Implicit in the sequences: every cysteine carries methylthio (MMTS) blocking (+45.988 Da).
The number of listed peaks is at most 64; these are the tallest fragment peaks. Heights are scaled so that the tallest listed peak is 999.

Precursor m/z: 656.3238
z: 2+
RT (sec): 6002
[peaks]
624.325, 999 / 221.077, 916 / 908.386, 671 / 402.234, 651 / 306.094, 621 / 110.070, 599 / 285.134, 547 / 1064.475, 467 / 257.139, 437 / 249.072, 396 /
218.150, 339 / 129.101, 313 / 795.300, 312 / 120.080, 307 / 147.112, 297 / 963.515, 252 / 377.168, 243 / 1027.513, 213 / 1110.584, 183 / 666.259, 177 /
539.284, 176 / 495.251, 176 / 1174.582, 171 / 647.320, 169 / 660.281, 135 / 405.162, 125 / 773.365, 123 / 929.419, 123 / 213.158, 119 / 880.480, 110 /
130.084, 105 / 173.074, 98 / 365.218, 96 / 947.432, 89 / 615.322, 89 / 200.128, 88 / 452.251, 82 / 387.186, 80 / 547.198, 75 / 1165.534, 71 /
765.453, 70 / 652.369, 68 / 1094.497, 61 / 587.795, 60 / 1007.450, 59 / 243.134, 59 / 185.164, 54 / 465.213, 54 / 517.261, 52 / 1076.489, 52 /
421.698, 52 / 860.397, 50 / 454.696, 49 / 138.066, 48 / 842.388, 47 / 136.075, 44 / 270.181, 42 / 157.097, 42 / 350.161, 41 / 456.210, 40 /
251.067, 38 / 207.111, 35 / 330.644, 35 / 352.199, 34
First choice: HFM[+15.9949]DLISSFAK - confident, 99%
Modified residues: oxidation on M3
Chemical formula: C60H90N14O17S
Monoisotopic mass: 1310.6329 Da
Share of listed intensity explained: 53%
Cleavages seen: 10 of 10
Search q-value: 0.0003
Residues the ladder does not order: none
Peak annotations:
m/z 624.33: parent-CH4SO²⁺
m/z 110.07: immonium H
m/z 285.13: b2
m/z 257.14: a2
m/z 218.15: y2
m/z 129.10: y1-H2O
m/z 120.08: immonium F
m/z 147.11: y1
m/z 963.52: y9-CH4SO
m/z 1027.51: y9
m/z 1110.58: y10-CH4SO
m/z 539.28: y5
m/z 1174.58: y10
m/z 647.32: parent-H2O²⁺
m/z 660.28: b5
m/z 773.37: b6
m/z 929.42: b8-H2O
m/z 880.48: y8
m/z 130.08: y1-NH3
m/z 365.22: y3
m/z 947.43: b8
m/z 452.25: y4
m/z 387.19: b6²⁺
m/z 547.20: b4
m/z 1165.53: b10
m/z 765.45: y7
m/z 652.37: y6
m/z 1094.50: b9
m/z 587.80: y10²⁺
m/z 465.21: b8-H2O²⁺
m/z 1076.49: b9-H2O
m/z 421.70: b7-H2O²⁺
m/z 860.40: b7
m/z 842.39: b7-H2O
m/z 330.64: b5²⁺

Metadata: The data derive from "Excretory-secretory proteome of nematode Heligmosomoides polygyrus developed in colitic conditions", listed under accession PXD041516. The sample was sourced from Heligmosomoides polygyrus bakeri. enzyme=trypsin. Acquired on LTQ Orbitrap Elite.